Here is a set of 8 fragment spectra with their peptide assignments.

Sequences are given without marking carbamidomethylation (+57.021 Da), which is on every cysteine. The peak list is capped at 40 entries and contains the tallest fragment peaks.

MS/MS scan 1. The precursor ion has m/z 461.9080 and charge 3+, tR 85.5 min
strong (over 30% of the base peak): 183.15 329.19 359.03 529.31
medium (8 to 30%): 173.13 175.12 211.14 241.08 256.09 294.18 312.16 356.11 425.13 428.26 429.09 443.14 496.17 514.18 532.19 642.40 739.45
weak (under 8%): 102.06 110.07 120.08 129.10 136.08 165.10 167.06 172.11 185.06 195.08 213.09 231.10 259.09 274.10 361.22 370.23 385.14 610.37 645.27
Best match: EEDSAIPITVPGR
Posterior probability: 99%
Ions assigned: 102.06 [a1], 165.10 [y3++], 175.12 [y1], 183.15 [internal IP-CO], 211.14 [internal IP], 231.10 [a2], 241.08 [b2-H2O], 256.09 [internal DSA-H2O], 259.09 [b2], 274.10 [internal DSA], 312.16 [y3-NH3], 329.19 [y3], 356.11 [b3-H2O], 361.22 [y7-H2O++], 370.23 [y7++], 428.26 [y4], 443.14 [b4-H2O], 514.18 [b5-H2O], 529.31 [y5], 532.19 [b5], 642.40 [y6], 645.27 [b6], 739.45 [y7]

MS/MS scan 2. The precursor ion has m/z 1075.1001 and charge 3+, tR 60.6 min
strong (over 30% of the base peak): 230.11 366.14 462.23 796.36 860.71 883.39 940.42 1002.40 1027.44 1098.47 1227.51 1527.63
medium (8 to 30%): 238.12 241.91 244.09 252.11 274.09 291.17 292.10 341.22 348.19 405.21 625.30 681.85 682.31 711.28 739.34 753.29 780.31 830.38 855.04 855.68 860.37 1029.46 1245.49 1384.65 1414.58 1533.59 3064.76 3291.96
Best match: GGSGGSHGGGSGFGGESGGSYGGGEEASGSGGGYGGGSGK
Posterior probability: 90%
Ions assigned: 244.09 [internal GGE], 252.11 [internal HGG], 291.17 [y3], 348.19 [y4], 405.21 [y5], 462.23 [y6], 625.30 [y7], 682.31 [y8], 711.28 [b10], 739.34 [y9], 780.31 [b11-H2O], 796.36 [y10], 883.39 [y11], 940.42 [y12], 1002.40 [b13], 1027.44 [y13], 1098.47 [y14], 1227.51 [y15], 1245.49 [b16], 1527.63 [y19], 1533.59 [b20]

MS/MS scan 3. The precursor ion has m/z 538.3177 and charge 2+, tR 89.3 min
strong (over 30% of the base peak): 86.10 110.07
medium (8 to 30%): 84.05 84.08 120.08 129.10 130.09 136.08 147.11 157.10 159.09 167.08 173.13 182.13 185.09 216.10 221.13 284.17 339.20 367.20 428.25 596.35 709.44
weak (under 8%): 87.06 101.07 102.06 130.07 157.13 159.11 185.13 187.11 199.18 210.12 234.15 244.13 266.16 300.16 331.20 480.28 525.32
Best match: (-17.03)-QAALLALQHK
Posterior probability: 99%
Ions assigned: 84.05 [a1], 84.08 [K-NH3 immonium], 86.10 [L/I immonium], 101.07 [Q immonium], 110.07 [H immonium], 129.10 [y1-H2O], 130.09 [y1-NH3], 147.11 [y1], 157.13 [internal AL-CO], 185.13 [internal AL], 284.17 [y2], 339.20 [a4], 367.20 [b4], 480.28 [b5], 525.32 [y4], 596.35 [y5], 709.44 [y6]

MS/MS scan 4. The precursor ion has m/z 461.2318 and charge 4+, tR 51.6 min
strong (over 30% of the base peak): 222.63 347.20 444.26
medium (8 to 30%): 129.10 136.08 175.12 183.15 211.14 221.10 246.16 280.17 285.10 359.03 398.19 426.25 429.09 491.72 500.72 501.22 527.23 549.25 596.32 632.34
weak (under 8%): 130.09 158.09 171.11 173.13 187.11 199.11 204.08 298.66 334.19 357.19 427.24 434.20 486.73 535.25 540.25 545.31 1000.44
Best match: M(+15.99)HIEKDETPLSTPTAR
Posterior probability: 98%
Ions assigned: 158.09 [y1-NH3], 171.11 [internal TP-CO], 175.12 [y1], 183.15 [internal PL-CO], 199.11 [internal TP], 211.14 [internal PL], 221.10 [b2-CH4SO], 222.63 [y4++], 246.16 [y2], 285.10 [b2], 334.19 [b3-CH4SO], 347.20 [y3], 398.19 [b3], 426.25 [y4-H2O], 444.26 [y4], 491.72 [b8-H2O++], 500.72 [b8++], 527.23 [b4], 540.25 [b9-H2O++], 549.25 [b9++], 632.34 [y6], 1000.44 [b8]

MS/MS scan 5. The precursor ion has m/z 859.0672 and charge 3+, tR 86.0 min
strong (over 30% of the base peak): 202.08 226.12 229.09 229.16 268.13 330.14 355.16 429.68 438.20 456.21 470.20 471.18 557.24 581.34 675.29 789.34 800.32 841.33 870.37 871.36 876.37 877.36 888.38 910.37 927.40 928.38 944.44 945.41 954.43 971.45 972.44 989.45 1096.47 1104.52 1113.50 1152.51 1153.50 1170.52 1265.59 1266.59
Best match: GGNTGTSGGQAGPAGLSTPSTSTSNNSLP
Posterior probability: 90%
Ions assigned: 202.08 [internal SN], 226.12 [internal AGP], 229.09 [b3], 229.16 [y2], 330.14 [b4], 470.20 [b6-H2O], 471.18 [b6-NH3], 800.32 [b10-NH3], 870.37 [b11-H2O], 871.36 [b11-NH3], 888.38 [b11], 927.40 [b12-H2O], 928.38 [b12-NH3], 945.41 [b12], 989.45 [y10-H2O], 1096.47 [b14-NH3], 1104.52 [y11], 1113.50 [b14], 1152.51 [b15-H2O], 1153.50 [b15-NH3], 1170.52 [b15], 1265.59 [b16-H2O], 1266.59 [b16-H2O iso1]

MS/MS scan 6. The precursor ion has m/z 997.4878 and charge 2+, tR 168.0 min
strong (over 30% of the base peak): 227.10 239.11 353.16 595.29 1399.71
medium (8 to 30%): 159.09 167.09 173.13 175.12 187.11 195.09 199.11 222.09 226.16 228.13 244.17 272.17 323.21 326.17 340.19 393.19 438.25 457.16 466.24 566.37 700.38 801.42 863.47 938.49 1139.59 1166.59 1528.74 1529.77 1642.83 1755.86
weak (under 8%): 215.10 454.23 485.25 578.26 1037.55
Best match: THNLEPYFESFINNLR
Posterior probability: 90%
Ions assigned: 175.12 [y1], 199.11 [internal EP-CO], 227.10 [internal EP], 228.13 [internal NL], 239.11 [b2], 340.19 [internal LEP], 353.16 [b3], 438.25 [a4], 454.23 [internal NLEP], 466.24 [b4], 578.26 [b5-NH3], 595.29 [b5], 863.47 [y7], 1139.59 [y9], 1399.71 [y11], 1528.74 [y12], 1755.86 [y14]

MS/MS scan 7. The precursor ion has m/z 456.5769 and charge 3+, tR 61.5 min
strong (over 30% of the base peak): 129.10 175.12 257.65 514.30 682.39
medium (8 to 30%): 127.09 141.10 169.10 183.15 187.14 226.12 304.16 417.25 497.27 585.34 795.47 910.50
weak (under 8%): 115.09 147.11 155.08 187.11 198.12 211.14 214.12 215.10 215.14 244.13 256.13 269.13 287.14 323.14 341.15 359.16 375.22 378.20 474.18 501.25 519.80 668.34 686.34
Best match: KSGLQGDAWHLR
Posterior probability: 90%
Ions assigned: 175.12 [y1], 198.12 [b2-H2O], 256.13 [b3-NH3], 257.65 [b5++], 497.27 [b5-NH3], 514.30 [b5], 668.34 [b7-H2O]

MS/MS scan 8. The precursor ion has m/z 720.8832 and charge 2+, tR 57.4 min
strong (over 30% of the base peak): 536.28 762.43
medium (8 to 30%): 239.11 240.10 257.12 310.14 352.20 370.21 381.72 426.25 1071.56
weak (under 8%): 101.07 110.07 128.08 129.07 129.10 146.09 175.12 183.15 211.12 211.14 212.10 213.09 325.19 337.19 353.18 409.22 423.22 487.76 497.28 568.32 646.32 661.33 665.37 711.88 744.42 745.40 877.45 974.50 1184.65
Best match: QQLPPDPPAAPPGR
Posterior probability: 99%
Ions assigned: 101.07 [a1], 175.12 [y1], 183.15 [internal LP-CO], 211.14 [internal LP], 213.09 [internal PD], 239.11 [b2-H2O], 240.10 [b2-NH3], 257.12 [b2], 310.14 [internal PPD], 337.19 [internal PPAA], 352.20 [b3-H2O], 353.18 [b3-NH3], 370.21 [b3], 381.72 [y8++], 409.22 [y4-NH3], 423.22 [internal LPPD], 426.25 [y4], 487.76 [y10++], 497.28 [y5], 536.28 [y11++], 568.32 [y6], 661.33 [b6-H2O], 665.37 [y7], 711.88 [precursor-H2O++], 745.40 [y8-NH3], 762.43 [y8], 877.45 [y9], 974.50 [y10], 1071.56 [y11], 1184.65 [y12]

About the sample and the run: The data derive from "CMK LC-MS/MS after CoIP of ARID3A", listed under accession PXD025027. Origin (species): Homo sapiens. Co-immunoprecipitation of endogenous ARID3A with antibody on Protein G Dynabeads after nuclear extraction; FASP trypsin digestion; nano-LC on a µPAC C18 column with a 180 min gradient; Q Exactive data-dependent HCD top-10. Sample conditions: strain: CMK; health: myeloid leukemia of Down syndrome (cell line); extract: anti-ARID3A pull-down. Proteolysis was carried out with trypsin. Spectra were acquired by HCD fragmentation; the instrument was Q Exactive HF.